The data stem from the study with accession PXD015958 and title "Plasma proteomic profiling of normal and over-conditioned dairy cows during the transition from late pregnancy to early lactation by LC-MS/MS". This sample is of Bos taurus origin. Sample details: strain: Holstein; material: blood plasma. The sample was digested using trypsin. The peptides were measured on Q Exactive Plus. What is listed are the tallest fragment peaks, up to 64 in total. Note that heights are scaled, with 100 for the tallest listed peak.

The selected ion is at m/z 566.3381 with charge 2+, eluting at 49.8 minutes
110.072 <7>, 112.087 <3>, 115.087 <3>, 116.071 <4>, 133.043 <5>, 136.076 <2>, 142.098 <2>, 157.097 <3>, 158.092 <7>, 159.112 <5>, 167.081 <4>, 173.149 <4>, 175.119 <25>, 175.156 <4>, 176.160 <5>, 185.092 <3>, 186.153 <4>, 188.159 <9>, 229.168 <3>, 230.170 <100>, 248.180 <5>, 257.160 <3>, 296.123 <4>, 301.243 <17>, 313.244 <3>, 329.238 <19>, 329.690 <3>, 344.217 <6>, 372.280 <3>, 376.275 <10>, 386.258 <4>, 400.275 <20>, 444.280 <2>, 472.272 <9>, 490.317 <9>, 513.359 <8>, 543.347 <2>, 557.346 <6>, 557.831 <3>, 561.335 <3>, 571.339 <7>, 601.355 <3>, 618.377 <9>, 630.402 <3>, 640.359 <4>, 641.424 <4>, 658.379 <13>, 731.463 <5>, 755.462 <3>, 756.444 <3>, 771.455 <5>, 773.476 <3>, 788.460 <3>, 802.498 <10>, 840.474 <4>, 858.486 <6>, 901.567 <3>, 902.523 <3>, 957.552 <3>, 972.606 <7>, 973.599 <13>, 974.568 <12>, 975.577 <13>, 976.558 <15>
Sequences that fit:
- [TMT6plex]-NQVSLSVR - almost certain, 99%
Mods: a TMT 6/10/11-plex tag on the N-terminus | Formula: C45[13C]4H87N14[15N]O15 | Calculated mass: 1130.6611 Da | Bond coverage: 6 of 7 | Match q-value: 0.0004 | Source protein: Ig heavy chain variable region (A0A6B9SBG7) | Residues: 76-83 | Neutral mass: 1130.662 Da
Peaks accounted for: intact tag (230.170) | y1 (175.119) | b2 (472.272) | b3 (571.339) | y1-NH3 (158.092) | b1 (344.217) | b6 (858.486) | b5 (771.455) | b4-H2O (640.359) | b6-H2O (840.474) | b7 (957.552) | y2-NH3 (257.160) | y5 (561.335) | y7 (788.460) | imm R-NH3 (112.087) | a2 (444.280) | a3 (543.347)